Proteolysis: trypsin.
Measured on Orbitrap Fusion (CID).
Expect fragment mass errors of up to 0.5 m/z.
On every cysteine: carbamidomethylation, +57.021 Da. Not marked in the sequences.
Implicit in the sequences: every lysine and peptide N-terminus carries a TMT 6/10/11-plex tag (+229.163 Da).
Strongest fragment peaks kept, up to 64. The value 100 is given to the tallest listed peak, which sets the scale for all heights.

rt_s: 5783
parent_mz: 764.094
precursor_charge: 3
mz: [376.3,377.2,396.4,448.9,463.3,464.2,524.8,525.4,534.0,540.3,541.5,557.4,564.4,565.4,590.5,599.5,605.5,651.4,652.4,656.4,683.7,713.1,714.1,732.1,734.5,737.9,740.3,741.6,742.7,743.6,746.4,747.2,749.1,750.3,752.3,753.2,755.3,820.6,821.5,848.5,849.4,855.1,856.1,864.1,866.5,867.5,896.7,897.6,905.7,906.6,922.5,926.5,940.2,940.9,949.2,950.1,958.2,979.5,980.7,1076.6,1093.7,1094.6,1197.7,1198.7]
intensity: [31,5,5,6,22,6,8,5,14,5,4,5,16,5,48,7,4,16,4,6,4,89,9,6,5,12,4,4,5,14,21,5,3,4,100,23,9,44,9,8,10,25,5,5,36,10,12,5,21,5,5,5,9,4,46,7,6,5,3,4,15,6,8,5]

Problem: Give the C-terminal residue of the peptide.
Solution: K, that is, lysine.

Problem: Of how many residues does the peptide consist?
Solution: It contains 19 residues.

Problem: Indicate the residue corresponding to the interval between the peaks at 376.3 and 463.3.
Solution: A gap of 87.0 fits serine (S), residue mass 87.0.

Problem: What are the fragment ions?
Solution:
m/z 752.3: y5
m/z 713.1: b13++
m/z 590.5: b11-H2O++
m/z 949.2: b18-H2O++
m/z 820.6: b15++
m/z 866.5: y6
m/z 376.3: y1
m/z 855.1: b16-H2O++
m/z 753.2: y5 iso1
m/z 463.3: y2
m/z 905.7: b17-H2O++
m/z 564.4: y3
m/z 651.4: y4
m/z 1093.7: y8
m/z 534.0: b10-H2O++
m/z 849.4: y6-NH3
m/z 867.5: y6 iso1
m/z 1197.7: b11
m/z 848.5: y6-H2O
m/z 599.5: b11++
m/z 656.4: b12++
m/z 464.2: y2 iso1
m/z 958.2: b18++
m/z 1094.6: y8 iso1
m/z 1198.7: b11 iso1
m/z 377.2: y1 iso1
m/z 540.3: b4
m/z 979.5: y7
m/z 864.1: b16++
m/z 565.4: y3 iso1
m/z 734.5: y5-H2O
m/z 741.6: y12++
m/z 1076.6: y8-NH3
m/z 652.4: y4 iso1
m/z 980.7: y7 iso1

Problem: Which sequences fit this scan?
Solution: AAPAPTASSTININTSTSK (99%)

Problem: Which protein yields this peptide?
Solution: CDK2-associated and cullin domain-containing protein 1 (CACUL1, Q86Y37), residues 103 to 121.

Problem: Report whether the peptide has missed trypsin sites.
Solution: It has none.

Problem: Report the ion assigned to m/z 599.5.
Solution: Ion b11++ is the peak at m/z 599.5: the first 11 residues (AAPAPTASSTI), charge 2+.

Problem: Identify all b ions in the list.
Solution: b4, b11, b12, b13, b15, b16 and b18.